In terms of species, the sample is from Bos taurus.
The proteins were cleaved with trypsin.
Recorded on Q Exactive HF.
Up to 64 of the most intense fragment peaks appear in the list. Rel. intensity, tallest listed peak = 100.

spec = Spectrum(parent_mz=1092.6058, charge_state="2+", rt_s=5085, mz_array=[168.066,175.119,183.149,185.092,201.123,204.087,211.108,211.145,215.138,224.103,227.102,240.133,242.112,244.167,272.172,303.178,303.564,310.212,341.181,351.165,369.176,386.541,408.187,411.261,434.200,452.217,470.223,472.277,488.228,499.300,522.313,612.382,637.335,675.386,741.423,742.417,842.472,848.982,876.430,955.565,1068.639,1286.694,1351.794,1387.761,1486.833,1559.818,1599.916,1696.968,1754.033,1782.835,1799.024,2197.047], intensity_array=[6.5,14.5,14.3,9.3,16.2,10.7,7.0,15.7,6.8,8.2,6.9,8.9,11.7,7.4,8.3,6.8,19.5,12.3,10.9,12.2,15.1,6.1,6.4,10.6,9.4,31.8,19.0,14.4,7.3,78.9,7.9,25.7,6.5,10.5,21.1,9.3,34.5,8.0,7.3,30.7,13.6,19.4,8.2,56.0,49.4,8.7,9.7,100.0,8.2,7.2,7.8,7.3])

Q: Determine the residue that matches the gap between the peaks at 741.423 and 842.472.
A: That is a gap of 101.049, so it matches threonine (T) (residue mass 101.048).

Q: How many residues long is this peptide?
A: The peptide has 20 residues.

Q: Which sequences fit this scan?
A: EVGTTPIVTW[Dioxidation]LLTEIPVGAR
Estimated confidence: 0.90

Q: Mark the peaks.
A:
y1 175.12
internal-PI-CO 183.15
a2 201.12
b2-H2O 211.11
internal-PI 211.15
internal-LT 215.14
y3 303.18
internal-PIV 310.21
b4-H2O 369.18
internal-TPIV 411.26
b5-H2O 470.22
b5 488.23
y5 499.30
y6 612.38
y7 741.42
internal-PIVTW[Dioxidation]L 742.42
y8 842.47
y15²⁺ 848.98
y9 955.57
y10 1068.64
y11 1286.69
y12 1387.76
y13 1486.83
y14 1599.92
y15 1696.97